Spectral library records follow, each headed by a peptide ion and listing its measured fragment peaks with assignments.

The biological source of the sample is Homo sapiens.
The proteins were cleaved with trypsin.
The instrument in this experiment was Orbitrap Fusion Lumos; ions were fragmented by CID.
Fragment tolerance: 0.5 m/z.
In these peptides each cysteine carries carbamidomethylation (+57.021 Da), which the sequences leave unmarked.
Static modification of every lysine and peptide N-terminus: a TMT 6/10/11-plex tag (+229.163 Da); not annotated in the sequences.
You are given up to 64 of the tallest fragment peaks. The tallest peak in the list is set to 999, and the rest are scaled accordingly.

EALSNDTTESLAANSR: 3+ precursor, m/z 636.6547
#1 1259.51 → 94 "b(10)-H2O"
#2 960.43 → 100 "b(7)"
#3 948.39 → 42 "y(9)"
#4 905.01 → 97
#5 867.38 → 103 "b(15)++"
#6 859.42 → 47 "b(6)"
#7 847.39 → 88 "y(8)"
#8 825.00 → 592
#9 823.94 → 37 "b(14)++"
#10 815.89 → 48
#11 766.94 → 348 "b(13)++"
#12 763.40 → 101
#13 760.45 → 225
#14 758.03 → 67 "b(13)-H2O++"
#15 735.41 → 37
#16 731.46 → 848 "b(12)++"
#17 722.55 → 58 "b(12)-H2O++"
#18 719.36 → 41 "y(7) iso1"
#19 718.34 → 169 "y(7)"
#20 710.94 → 184
#21 695.87 → 202 "b(11)++"
#22 695.10 → 35
#23 691.05 → 55
#24 686.91 → 999 "b(11)-H2O++"
#25 677.87 → 55
#26 631.34 → 74 "y(6)"
#27 630.69 → 68
#28 627.87 → 149
#29 624.80 → 499
#30 622.01 → 180
#31 621.30 → 153
#32 620.30 → 87
#33 618.78 → 72
#34 616.36 → 92
#35 615.38 → 240
#36 613.23 → 52
#37 612.30 → 61 "b(4)-H2O"
#38 610.98 → 180
#39 609.33 → 53
#40 604.84 → 49
#41 603.79 → 174
#42 600.76 → 36
#43 597.65 → 36
#44 595.79 → 45 "b(9)++"
#45 586.89 → 343 "b(9)-H2O++"
#46 578.44 → 88
#47 573.45 → 46
#48 572.38 → 43
#49 543.38 → 68 "b(3)"
#50 531.18 → 47 "b(8)++"
#51 522.29 → 300 "b(8)-H2O++"
#52 519.29 → 56 "y(5) iso1"
#53 518.29 → 657 "y(5)"
#54 513.32 → 80
#55 501.26 → 49 "y(5)-NH3"
#56 500.24 → 44 "y(5)-H2O"
#57 480.82 → 92 "b(7)++"
#58 448.16 → 44 "y(4) iso1"
#59 447.23 → 432 "y(4)"
#60 430.26 → 76 "b(2)"
#61 376.20 → 248 "y(3)"
#62 359.24 → 43 "b(1)"
#63 262.14 → 51 "y(2)"
#64 260.14 → 69
Posterior probability: 99%

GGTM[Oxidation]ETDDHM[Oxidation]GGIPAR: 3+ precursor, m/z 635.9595
#1 1052.43 → 32 "b(8)"
#2 988.41 → 11
#3 937.36 → 30 "b(7)"
#4 874.82 → 10
#5 866.35 → 14
#6 782.45 → 53
#7 768.37 → 17
#8 750.42 → 22
#9 725.73 → 11
#10 721.30 → 15
#11 717.42 → 32 "y(7)"
#12 668.89 → 29 "b(10)++"
#13 653.38 → 19
#14 630.00 → 18
#15 624.00 → 19
#16 618.07 → 30
#17 614.73 → 999
#18 608.75 → 146
#19 607.15 → 24
#20 605.80 → 15
#21 603.15 → 17
#22 595.30 → 40 "b(9)++"
#23 593.40 → 205 "y(11)++"
#24 592.24 → 11
#25 590.08 → 13
#26 587.36 → 22
#27 581.36 → 30
#28 571.48 → 11 "y(6) iso1"
#29 570.37 → 60 "y(6)"
#30 564.26 → 12
#31 563.27 → 16
#32 485.32 → 37 "y(9)++"
#33 476.42 → 11
#34 453.37 → 13
#35 427.85 → 42 "y(8)++"
#36 395.77 → 17
#37 343.26 → 32 "y(3)"
Posterior probability: 99%

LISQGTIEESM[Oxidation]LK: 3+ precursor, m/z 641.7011
#1 1200.62 → 145 "b(9)"
#2 1071.59 → 133 "b(8)"
#3 981.43 → 86 "y(6)"
#4 943.54 → 73 "b(7) iso1"
#5 942.54 → 266 "b(7)"
#6 874.89 → 79
#7 852.44 → 71 "y(5)"
#8 829.49 → 128 "b(6)"
#9 809.46 → 54
#10 775.41 → 111
#11 774.45 → 462 "b(12)++"
#12 765.58 → 92 "b(12)-H2O++"
#13 734.39 → 42 "y(11)++"
#14 723.41 → 201 "y(4)"
#15 717.92 → 280 "b(11)++"
#16 709.50 → 170
#17 708.84 → 999 "b(11)-H2O++"
#18 708.23 → 124
#19 701.08 → 49
#20 699.90 → 64
#21 671.47 → 53 "b(4)"
#22 636.49 → 49 "y(3)"
#23 635.58 → 42
#24 632.88 → 73
#25 629.96 → 202
#26 626.43 → 76
#27 621.48 → 83
#28 620.41 → 248
#29 614.51 → 43
#30 604.22 → 125
#31 600.88 → 257 "b(9)++"
#32 593.12 → 42
#33 591.73 → 118 "b(9)-H2O++"
#34 589.33 → 37
#35 575.07 → 103
#36 572.43 → 89
#37 567.05 → 69
#38 560.81 → 93
#39 537.36 → 74
#40 536.37 → 195 "b(8)++"
#41 530.42 → 60
#42 527.33 → 62 "b(8)-H2O++"
#43 517.45 → 65
#44 510.62 → 50
#45 509.36 → 59
#46 508.31 → 79
#47 507.31 → 131
#48 504.24 → 45
#49 491.30 → 77 "y(6)++"
#50 490.36 → 58 "y(2) iso1"
#51 489.35 → 491 "y(2)"
#52 488.41 → 48
#53 482.31 → 60
#54 475.14 → 43
#55 473.13 → 45
#56 471.83 → 94 "b(7)++"
#57 462.86 → 181 "b(7)-H2O++"
#58 457.41 → 39 "b(2) iso1"
#59 456.33 → 122 "b(2)"
#60 417.70 → 59
#61 406.33 → 54 "b(6)-H2O++"
#62 377.23 → 62 "y(1) iso1"
#63 376.28 → 800 "y(1)"
#64 362.09 → 69
Posterior probability: 99%

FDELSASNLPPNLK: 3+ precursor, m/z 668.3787
#1 1207.60 → 82 "b(9) iso1"
#2 1206.62 → 297 "b(9)"
#3 1094.54 → 20 "b(8) iso1"
#4 1093.51 → 78 "b(8)"
#5 1073.54 → 18
#6 979.48 → 17
#7 910.63 → 19
#8 892.47 → 26 "b(6)"
#9 829.17 → 17
#10 814.51 → 85
#11 805.91 → 41
#12 803.42 → 15
#13 798.46 → 125 "y(5) iso1"
#14 797.52 → 726 "y(5)"
#15 796.49 → 15
#16 791.87 → 17
#17 771.03 → 16
#18 760.25 → 11
#19 757.87 → 11
#20 742.45 → 11
#21 734.38 → 31 "b(4)"
#22 701.46 → 15 "y(4) iso1"
#23 700.43 → 92 "y(4)"
#24 699.45 → 13
#25 659.39 → 18
#26 656.72 → 70
#27 653.25 → 18
#28 652.25 → 67 "b(10)++"
#29 650.47 → 23
#30 649.38 → 11
#31 644.34 → 14
#32 643.63 → 23
#33 640.32 → 13
#34 629.94 → 13
#35 603.90 → 999 "b(9)++"
#36 603.22 → 20
#37 595.91 → 13
#38 595.11 → 54
#39 589.76 → 19
#40 586.34 → 20
#41 576.41 → 11
#42 547.33 → 92 "b(8)++ or y(8)-H2O++"
#43 545.65 → 10
#44 538.91 → 26
#45 538.25 → 94 "b(8)-H2O++"
#46 537.29 → 12
#47 520.34 → 21
#48 512.73 → 11
#49 490.25 → 28
#50 489.31 → 33 "y(2)"
#51 481.29 → 36 "b(7)-H2O++"
#52 473.25 → 20
#53 463.24 → 11
#54 455.85 → 59 "y(6)++"
#55 446.84 → 34
#56 437.78 → 58
#57 430.07 → 14
#58 409.65 → 12
#59 399.33 → 790 "y(5)++"
#60 390.40 → 27
#61 377.23 → 10
#62 376.26 → 95 "y(1)"
#63 350.77 → 31 "y(4)++"
#64 342.01 → 14
Posterior probability: 99%

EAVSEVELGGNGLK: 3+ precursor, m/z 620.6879
#1 1048.37 → 108
#2 974.43 → 145
#3 973.45 → 149 "b(7)"
#4 845.41 → 46
#5 844.48 → 49 "b(6)"
#6 775.43 → 75
#7 774.42 → 88 "y(6)"
#8 758.49 → 90 "y(6)-NH3 iso1"
#9 757.45 → 188 "y(6)-NH3"
#10 746.30 → 45
#11 745.34 → 42
#12 744.50 → 47
#13 743.50 → 999
#14 734.58 → 134
#15 729.21 → 65
#16 718.48 → 78
#17 717.44 → 101 "y(5)"
#18 716.32 → 60
#19 708.32 → 482
#20 707.65 → 55
#21 701.39 → 56 "y(5)-NH3 iso1"
#22 700.39 → 126 "y(5)-NH3"
#23 699.41 → 51 "y(5)-H2O"
#24 686.65 → 944 "b(12)++"
#25 677.51 → 103 "b(12)-H2O++"
#26 660.48 → 47 "y(4)"
#27 658.30 → 59
#28 651.83 → 281
#29 629.68 → 101
#30 615.03 → 231 "prec-H2O+++"
#31 612.05 → 65
#32 609.26 → 251
#33 606.63 → 117
#34 604.43 → 267
#35 603.20 → 48
#36 601.34 → 134
#37 600.73 → 93
#38 599.60 → 102
#39 582.59 → 44
#40 572.86 → 350
#41 572.25 → 227 "b(9)++"
#42 563.96 → 94
#43 560.36 → 68
#44 558.59 → 99 "y(9)++"
#45 550.34 → 45
#46 547.37 → 139
#47 546.34 → 182 "y(3)"
#48 544.05 → 375 "b(8)++"
#49 529.39 → 51
#50 491.32 → 190
#51 490.38 → 65 "y(2) iso1"
#52 489.36 → 171 "y(2)"
#53 487.46 → 226 "b(7)++"
#54 447.34 → 320
#55 446.33 → 56
#56 444.57 → 67
#57 436.08 → 116
#58 423.30 → 73
#59 422.60 → 42
#60 407.70 → 150
#61 379.52 → 43
#62 377.24 → 149 "y(1) iso1"
#63 376.25 → 733 "y(1)"
#64 375.35 → 56
Posterior probability: 99%

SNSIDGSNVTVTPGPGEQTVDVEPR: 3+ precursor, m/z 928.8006
#1 1483.65 → 54
#2 1482.66 → 337
#3 1481.63 → 238 "y(14)"
#4 1406.60 → 55
#5 1405.66 → 353
#6 1404.71 → 307 "b(12)"
#7 1382.67 → 81
#8 1381.65 → 474 "y(13) iso1"
#9 1380.63 → 462 "y(13)"
#10 1305.58 → 90
#11 1304.62 → 514 "b(11) iso1"
#12 1303.60 → 565 "b(11)"
#13 1284.60 → 55
#14 1283.64 → 52 "y(12)"
#15 1227.61 → 40 "y(11) iso1"
#16 1226.52 → 60 "y(11)"
#17 1211.51 → 68
#18 1210.57 → 101
#19 1205.55 → 56
#20 1204.62 → 46 "b(10)"
#21 1193.02 → 263 "b(22)++"
#22 1187.52 → 38
#23 1186.56 → 53 "b(10)-H2O"
#24 1109.47 → 53
#25 1104.49 → 135
#26 1103.54 → 125 "b(9)"
#27 1085.96 → 101 "b(20)++"
#28 1082.47 → 78
#29 1081.48 → 78
#30 1076.93 → 175
#31 1020.05 → 38 "y(20)++"
#32 1005.46 → 37 "b(8) iso1"
#33 1004.36 → 98 "b(8)"
#34 980.40 → 52
#35 943.44 → 46 "y(8)"
#36 917.23 → 41
#37 908.08 → 65
#38 891.43 → 52
#39 890.63 → 70
#40 867.39 → 65
#41 849.43 → 40
#42 841.84 → 72 "y(16)++"
#43 746.41 → 67 "b(5)"
#44 741.90 → 631
#45 741.25 → 300 "y(14)++"
#46 733.53 → 59
#47 703.12 → 657 "b(12)++"
#48 694.37 → 106
#49 691.16 → 999 "y(13)++"
#50 681.97 → 55 "y(13)-H2O++"
#51 681.12 → 39
#52 652.48 → 53
#53 643.63 → 730
#54 631.36 → 71 "b(4)"
#55 616.36 → 99 "y(5) iso1"
#56 615.25 → 223 "y(5)"
#57 613.83 → 68 "y(11)++"
#58 603.00 → 124 "b(10)++"
#59 593.96 → 300
#60 585.49 → 84
#61 552.42 → 243 "b(9)++"
#62 402.24 → 37 "y(3) iso1"
#63 401.20 → 126 "y(3)"
#64 272.19 → 63 "y(2)"
Posterior probability: 99%